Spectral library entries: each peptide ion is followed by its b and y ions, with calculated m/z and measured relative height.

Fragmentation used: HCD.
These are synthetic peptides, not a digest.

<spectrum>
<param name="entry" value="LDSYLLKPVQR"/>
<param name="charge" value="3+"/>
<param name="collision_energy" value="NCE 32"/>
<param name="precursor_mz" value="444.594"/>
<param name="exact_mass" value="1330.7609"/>
<mz_array>175.1190 229.1183 250.1530 303.1775 314.2005 316.1503 370.7425 402.2459 427.2845 479.2137 499.2987 508.8162 552.3322 592.2977 609.8457 627.3937 740.4777 853.5618 1016.6251</mz_array>
<intensity_array>110 140 50 30 70 30 30 40 110 120 1000 80 150 20 270 480 430 170 10</intensity_array>
<label>"y(1)" "b(2)" "y(4)++" "y(2)" "y(5)++" "b(3)" "y(6)++" "y(3)" "y(7)++" "b(4)" "y(4)" "y(8)++" "y(9)++" "b(5)" "y(10)++" "y(5)" "y(6)" "y(7)" "y(8)"</label>
</spectrum>

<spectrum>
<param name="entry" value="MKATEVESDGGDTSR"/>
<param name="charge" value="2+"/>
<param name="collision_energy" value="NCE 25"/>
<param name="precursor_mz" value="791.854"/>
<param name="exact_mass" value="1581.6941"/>
<mz_array>260.1427 331.1798 363.1987 432.2275 478.2256 561.2701 592.2686 660.3385 707.2955 726.3340 789.3811 794.3275 876.4131 923.3701 991.4401 1022.4385 1048.4615 1151.4811 1220.5100 1252.5288 1323.5659</mz_array>
<intensity_array>430 260 250 70 30 270 430 310 140 290 250 450 70 680 190 690 50 360 190 740 1000</intensity_array>
<label>"b(2)" "b(3)" "y(3)" "b(4)" "y(4)" "b(5)" "y(6)" "b(6)" "y(7)" "y(14)++" "b(7)" "y(8)" "b(8)" "y(9)" "b(9)" "y(10)" "b(10)" "y(11)" "b(12)" "y(12)" "y(13)"</label>
</spectrum>

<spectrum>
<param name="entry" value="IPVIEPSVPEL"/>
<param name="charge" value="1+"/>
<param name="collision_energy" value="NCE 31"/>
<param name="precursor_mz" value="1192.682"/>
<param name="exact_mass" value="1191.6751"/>
<mz_array>211.1441 310.2125 358.1973 423.2966 552.3392 641.3505 736.4240 835.4924</mz_array>
<intensity_array>270 600 1000 200 760 300 120 210</intensity_array>
<label>"b(2)" "b(3)" "y(3)" "b(4)" "b(5)" "y(6)" "b(7)" "b(8)"</label>
</spectrum>

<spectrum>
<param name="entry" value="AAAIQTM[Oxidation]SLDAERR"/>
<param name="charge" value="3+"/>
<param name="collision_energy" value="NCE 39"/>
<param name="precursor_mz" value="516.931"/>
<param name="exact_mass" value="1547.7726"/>
<mz_array>143.0815 166.1137 175.1190 214.1186 266.1535 323.6670 327.2027 331.2201 380.2090 423.7250 497.2427 531.2997 547.7666 611.7959 646.3267 668.3379 703.8564 739.3750 759.4108 846.4428</mz_array>
<intensity_array>1000 60 460 560 330 40 20 250 70 150 60 250 210 200 40 80 80 20 20 30</intensity_array>
<label>"b(2)" "y(2)++" "y(1)" "b(3)" "y(4)++" "y(5)++" "b(4)" "y(2)" "y(6)++" "y(7)++" "y(8)++" "y(4)" "y(9)++" "y(10)++" "y(5)" "y(11)++" "y(12)++" "y(13)++" "y(6)" "y(7)"</label>
</spectrum>

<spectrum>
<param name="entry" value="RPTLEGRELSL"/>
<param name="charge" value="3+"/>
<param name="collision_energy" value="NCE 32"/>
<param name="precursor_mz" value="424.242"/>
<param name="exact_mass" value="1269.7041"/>
<mz_array>132.1019 219.1339 254.1611 355.2088 405.7327 468.2929 470.2540 526.7960 570.3120 597.3355 674.3832 803.4258</mz_array>
<intensity_array>920 300 200 380 310 210 780 510 1000 80 290 280</intensity_array>
<label>"y(1)" "y(2)" "b(2)" "b(3)" "b(7)++" "b(4)" "b(8)++" "b(9)++" "b(10)++" "b(5)" "y(6)" "y(7)"</label>
</spectrum>

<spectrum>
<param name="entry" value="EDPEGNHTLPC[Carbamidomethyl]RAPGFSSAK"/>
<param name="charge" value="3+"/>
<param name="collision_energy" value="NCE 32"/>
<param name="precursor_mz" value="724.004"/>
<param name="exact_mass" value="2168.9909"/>
<mz_array>147.1128 218.1499 245.0768 305.1819 342.1296 392.2140 589.2928 596.3038 645.8348 693.3566 696.3586 764.3937 764.8881 779.2955 821.9095 850.4203 880.3431 914.9416 933.4154 963.4680 993.4272 1012.4500 1080.5255 1177.5782 1290.6624 1391.7100</mz_array>
<intensity_array>548 322 290 161 32 129 1000 65 322 322 548 161 613 32 161 774 65 387 32 645 65 65 32 613 161 129</intensity_array>
<label>"y(1)" "y(2)" "b(2)" "y(3)" "b(3)" "y(4)" "y(11)++" "y(6)" "y(12)++" "y(7)" "y(13)++" "y(8)" "y(14)++" "b(7)" "y(15)++" "y(16)++" "b(8)" "y(17)++" "b(17)++" "y(18)++" "b(9)" "b(19)++" "y(10)" "y(11)" "y(12)" "y(13)"</label>
</spectrum>

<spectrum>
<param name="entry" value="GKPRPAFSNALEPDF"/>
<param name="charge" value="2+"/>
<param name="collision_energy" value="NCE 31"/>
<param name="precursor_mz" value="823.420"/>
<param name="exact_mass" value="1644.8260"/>
<mz_array>166.0863 186.1237 281.1132 378.1660 439.2776 478.2591 507.2086 513.7776 570.3196 607.3674 634.8409 683.3673 730.8621 740.8808 754.4359 955.5108 1026.5480 1139.6320 1268.6746 1460.7168</mz_array>
<intensity_array>20 40 190 1000 30 40 40 170 120 10 190 20 20 20 20 30 100 180 910 20</intensity_array>
<label>"y(1)" "b(2)" "y(2)" "y(3)" "b(4)" "b(9)++" "y(4)" "b(10)++" "b(11)++" "b(6)" "b(12)++" "b(13)++" "y(13)++" "b(14)++" "b(7)" "b(9)" "b(10)" "b(11)" "b(12)" "y(13)"</label>
</spectrum>

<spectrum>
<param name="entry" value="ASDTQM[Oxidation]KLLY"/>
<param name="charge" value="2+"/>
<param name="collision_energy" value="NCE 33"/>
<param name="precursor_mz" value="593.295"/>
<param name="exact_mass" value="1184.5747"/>
<mz_array>159.0764 182.0812 274.1034 295.1652 375.1510 389.6736 446.2157 503.2096 536.3442 650.2450 683.3796 778.3400 811.4382 891.4241 912.4859 1004.5081 1027.5128</mz_array>
<intensity_array>240 1000 110 460 80 150 110 80 130 200 160 390 50 1000 100 260 100</intensity_array>
<label>"b(2)" "y(1)" "b(3)" "y(2)" "b(4)" "b(7)++" "b(8)++" "b(5)" "y(4)" "b(6)" "y(5)" "b(7)" "y(6)" "b(8)" "y(7)" "b(9)" "y(8)"</label>
</spectrum>

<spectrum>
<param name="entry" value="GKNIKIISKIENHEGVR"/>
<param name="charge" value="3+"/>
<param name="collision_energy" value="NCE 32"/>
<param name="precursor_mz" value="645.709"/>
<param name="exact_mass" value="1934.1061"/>
<mz_array>175.1190 186.1237 299.1588 300.1666 331.2088 356.1803 413.2507 420.7016 460.2514 477.2436 491.8240 541.2911 548.3661 584.8071 597.3104 612.8873 641.3491 654.4297 697.8912 711.3533 738.4383 761.9387 767.5138 818.4807 840.3959 854.5458 875.5021 953.4799 982.6407 1081.5748 1168.6069 1281.6909 1394.7750</mz_array>
<intensity_array>391 859 109 511 380 152 359 120 370 283 141 130 196 467 435 109 620 141 674 522 87 1000 141 337 815 76 402 435 43 109 250 152 43</intensity_array>
<label>"y(1)" "b(2)" "y(5)++" "b(3)" "y(3)" "y(6)++" "b(4)" "y(7)++" "y(4)" "y(8)++" "b(9)++" "y(9)++" "b(10)++" "y(10)++" "y(5)" "b(11)++" "y(11)++" "b(6)" "y(12)++" "y(6)" "b(13)++" "y(13)++" "b(7)" "y(14)++" "y(7)" "b(8)" "y(15)++" "y(8)" "b(9)" "y(9)" "y(10)" "y(11)" "y(12)"</label>
</spectrum>

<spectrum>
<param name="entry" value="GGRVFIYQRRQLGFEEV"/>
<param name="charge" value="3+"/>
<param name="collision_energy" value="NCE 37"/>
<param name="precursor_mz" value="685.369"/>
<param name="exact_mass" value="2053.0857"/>
<mz_array>115.0502 118.0863 259.1477 271.1513 370.2197 517.2881 539.3013 617.3518 630.3722 681.3811 712.8677 766.4338 769.4097 839.9681 842.9439 892.4781 904.4894 921.4941 977.5051</mz_array>
<intensity_array>381 905 48 667 95 428 190 238 476 48 143 143 333 48 1000 524 95 95 48</intensity_array>
<label>"b(2)" "y(1)" "b(5)++" "b(3)" "b(4)" "b(5)" "b(9)++" "b(10)++" "b(6)" "b(11)++" "y(11)++" "b(13)++" "y(12)++" "b(14)++" "y(13)++" "y(14)++" "b(15)++" "b(8)" "y(8)"</label>
</spectrum>